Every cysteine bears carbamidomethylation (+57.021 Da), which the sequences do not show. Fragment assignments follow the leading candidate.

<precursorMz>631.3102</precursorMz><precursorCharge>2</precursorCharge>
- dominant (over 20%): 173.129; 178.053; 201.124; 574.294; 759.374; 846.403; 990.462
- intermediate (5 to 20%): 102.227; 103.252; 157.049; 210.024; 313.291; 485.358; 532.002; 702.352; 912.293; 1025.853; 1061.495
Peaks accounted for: 173.129 = a2, 201.124 = b2, 574.294 = y6, 702.352 = y8, 759.374 = y9, 846.403 = y10, 990.462 = y12, 1061.495 = y13
Match: SLAGSSGGAPASGSR
Match confidence: 90%
PTMs: none; Formula: C49H84N18O21; Precursor error: +0.0 ppm; Explained intensity: 72%; Bonds covered: 6 of 14; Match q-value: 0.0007; From protein: Beta-1,3-N-acetylglucosaminyltransferase lunatic fringe (Lfng, O09010); Taxon: Mus musculus; Observed mass: 1260.606 Da; Order taken from the database: S1-L2, G4-S5, G8-A9, P10-R15

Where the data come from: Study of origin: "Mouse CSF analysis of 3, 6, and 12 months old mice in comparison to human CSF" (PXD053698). The study's record names Homo sapiens and Mus musculus. Recorded for this sample: material: cerebrospinal fluid. Proteins were digested with trypsin. Setup: Q Exactive, HCD.